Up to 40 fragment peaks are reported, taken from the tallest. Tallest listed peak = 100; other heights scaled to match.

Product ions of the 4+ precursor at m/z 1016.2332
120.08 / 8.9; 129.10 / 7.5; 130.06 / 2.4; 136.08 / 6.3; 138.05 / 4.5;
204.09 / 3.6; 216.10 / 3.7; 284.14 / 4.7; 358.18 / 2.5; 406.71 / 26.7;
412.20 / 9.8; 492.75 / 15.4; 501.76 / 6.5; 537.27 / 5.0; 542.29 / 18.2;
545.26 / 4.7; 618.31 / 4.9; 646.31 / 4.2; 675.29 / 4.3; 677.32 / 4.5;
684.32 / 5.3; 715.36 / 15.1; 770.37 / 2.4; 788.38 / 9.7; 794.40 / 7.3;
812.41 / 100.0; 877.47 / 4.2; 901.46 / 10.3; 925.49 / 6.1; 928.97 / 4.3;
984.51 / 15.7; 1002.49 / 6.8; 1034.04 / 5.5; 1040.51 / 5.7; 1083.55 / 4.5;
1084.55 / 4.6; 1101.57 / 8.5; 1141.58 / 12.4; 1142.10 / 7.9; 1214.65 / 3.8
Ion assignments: 618.31 is y6, 715.36 is y7, 358.18 is y7++, 812.41 is y8, 406.71 is y8++, 925.49 is y9, 1040.51 is y10, 1141.58 is y11, 675.29 is b7, 788.38 is b8, 901.46 is b9, 1002.49 is b10, 501.76 is b10++, 1101.57 is b11, 1214.65 is b12, 129.10 is y1-H2O, 130.06 is y2-NH3++, 794.40 is y8-H2O, 770.37 is b8-H2O, 984.51 is b10-H2O, 492.75 is b10-H2O++, 1083.55 is b11-H2O, 1084.55 is b11-NH3, 542.29 is b11-H2O++, 216.10 is TN internal, 537.27 is PPGGVE internal, 120.08 is Imm-F, 136.08 is Imm-Y
Assignment: AASKDDSIITVLTGNGDYYSSGNDLTNFTDIPPGGVEEK as its M+1 isotope (45%); alternatively AASKDDSIITVLTGN(deam)GDYYSSGNDLTNFTDIPPGGVEEK (35%); alternatively AASKDDSIITVLTGNGDYYSSGN(deam)DLTNFTDIPPGGVEEK (5%); alternatively something unlisted (15%)
Protein match: Enoyl-CoA delta isomerase 2 (ECI2, O75521)
Organism: Homo sapiens
Observed mass: 4060.904 Da (M+1 peak)

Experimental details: The sample under study is from Homo sapiens. Sample details: material: ejaculated spermatozoa. Digestion enzyme: trypsin. Fragmentation mode: HCD.